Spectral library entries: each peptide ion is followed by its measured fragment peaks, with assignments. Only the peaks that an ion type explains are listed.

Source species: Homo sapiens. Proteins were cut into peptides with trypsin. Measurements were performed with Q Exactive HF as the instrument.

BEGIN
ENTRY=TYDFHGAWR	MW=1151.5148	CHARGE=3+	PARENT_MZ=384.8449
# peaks
110.072 ... 704 (immonium H)
120.081 ... 158 (immonium F)
136.076 ... 505 (immonium Y)
159.092 ... 77 (immonium W)
175.119 ... 80 (y1)
237.123 ... 590 (a2)
251.103 ... 56 (int YD-28)
257.139 ... 46 (int FH-28)
266.127 ... 37 (int HGA)
279.098 ... 65 (int YD)
285.135 ... 128 (int FH)
313.661 ... 866 (y5(2+))
344.172 ... 50 (y2-17)
387.196 ... 143 (y6(2+))
432.235 ... 52 (y3)
444.709 ... 125 (y7(2+))
489.257 ... 999 (y4)
626.317 ... 322 (y5)
773.380 ... 71 (y6)
888.415 ... 42 (y7)
END
Confidence: 0.99